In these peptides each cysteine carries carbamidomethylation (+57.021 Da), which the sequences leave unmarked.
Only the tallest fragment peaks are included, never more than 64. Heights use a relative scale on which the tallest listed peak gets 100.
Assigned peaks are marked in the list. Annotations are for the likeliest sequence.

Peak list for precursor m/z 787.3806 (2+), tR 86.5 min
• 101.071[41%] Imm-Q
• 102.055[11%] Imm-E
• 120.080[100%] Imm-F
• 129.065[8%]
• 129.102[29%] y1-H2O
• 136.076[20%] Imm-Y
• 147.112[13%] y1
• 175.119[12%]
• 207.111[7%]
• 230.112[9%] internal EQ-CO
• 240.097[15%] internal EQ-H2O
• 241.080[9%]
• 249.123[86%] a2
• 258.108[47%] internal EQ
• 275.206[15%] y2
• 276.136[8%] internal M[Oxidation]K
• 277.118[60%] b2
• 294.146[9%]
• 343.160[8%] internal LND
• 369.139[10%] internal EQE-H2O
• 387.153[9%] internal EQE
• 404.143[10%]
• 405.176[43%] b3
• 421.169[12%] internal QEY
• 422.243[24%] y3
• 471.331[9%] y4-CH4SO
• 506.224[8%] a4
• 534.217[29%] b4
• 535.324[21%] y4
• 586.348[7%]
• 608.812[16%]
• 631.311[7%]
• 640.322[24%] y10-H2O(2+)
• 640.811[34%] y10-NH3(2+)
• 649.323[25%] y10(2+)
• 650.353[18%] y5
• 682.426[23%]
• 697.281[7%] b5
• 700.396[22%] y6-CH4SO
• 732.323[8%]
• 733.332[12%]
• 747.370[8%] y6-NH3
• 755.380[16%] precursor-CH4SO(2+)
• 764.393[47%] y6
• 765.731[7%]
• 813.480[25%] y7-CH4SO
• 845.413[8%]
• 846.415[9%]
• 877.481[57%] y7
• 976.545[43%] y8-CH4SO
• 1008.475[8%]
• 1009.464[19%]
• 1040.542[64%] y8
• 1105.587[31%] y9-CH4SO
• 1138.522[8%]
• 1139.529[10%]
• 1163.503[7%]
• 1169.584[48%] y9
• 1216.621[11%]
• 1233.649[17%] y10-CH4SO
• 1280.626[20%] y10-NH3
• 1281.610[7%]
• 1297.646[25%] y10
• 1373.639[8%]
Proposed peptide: FEQEYLNDLM[Oxidation]KK
Assignment confidence: 0.99
Competing matches: none
Calculated mass: 1572.7494 Da
Precursor mass error: -1.7 ppm
Intensity explained: 83%
Bonds covered: 10 of 11
Protein: Lymphocyte antigen 75 (LY75, O60449)
Protein positions: 536-547
Species: Homo sapiens
Precursor neutral mass: 1572.747 Da
Order not fixed by the main ion series: F1-E2

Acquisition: In terms of species, the sample is from Homo sapiens. Proteins were proteolysed with trypsin. MS2 fragmentation method: HCD.